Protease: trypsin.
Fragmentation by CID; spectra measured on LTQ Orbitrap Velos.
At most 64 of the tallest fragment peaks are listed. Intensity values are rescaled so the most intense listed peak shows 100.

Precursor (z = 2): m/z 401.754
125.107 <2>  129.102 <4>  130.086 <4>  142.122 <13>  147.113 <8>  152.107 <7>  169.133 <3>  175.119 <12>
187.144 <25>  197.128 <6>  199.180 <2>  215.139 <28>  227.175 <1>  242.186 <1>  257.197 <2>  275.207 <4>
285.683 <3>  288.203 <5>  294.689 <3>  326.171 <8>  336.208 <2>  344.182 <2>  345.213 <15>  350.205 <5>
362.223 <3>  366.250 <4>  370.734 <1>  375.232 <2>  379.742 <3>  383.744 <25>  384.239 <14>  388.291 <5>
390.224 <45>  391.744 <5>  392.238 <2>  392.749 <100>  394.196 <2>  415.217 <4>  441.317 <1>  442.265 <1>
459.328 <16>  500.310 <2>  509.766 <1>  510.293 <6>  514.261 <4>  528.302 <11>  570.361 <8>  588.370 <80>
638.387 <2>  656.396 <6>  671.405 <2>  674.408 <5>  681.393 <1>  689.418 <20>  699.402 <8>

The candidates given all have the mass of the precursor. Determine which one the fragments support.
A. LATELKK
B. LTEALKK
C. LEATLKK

It is B, LTEALKK.

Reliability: 90%
Alternative assignments: ITEAIKK | 10%
Marked peaks, taking the likeliest candidate:
392.749  precursor-H2O++
588.370  y5
215.139  b2
187.144  a2
689.418  y6
459.328  y4
345.213  y6++
528.302  b5
147.113  y1
326.171  b3-H2O
570.361  y5-H2O
197.128  b2-H2O
656.396  b6
510.293  b5-H2O
388.291  y3
415.217  b4
275.207  y2
130.086  y1-NH3
129.102  y1-H2O
285.683  y5-H2O++
294.689  y5++
638.387  b6-H2O
500.310  a5
336.208  y6-H2O++
671.405  y6-H2O
257.197  y2-H2O
344.182  b3
242.186  internal LK
442.265  internal EALK
441.317  y4-H2O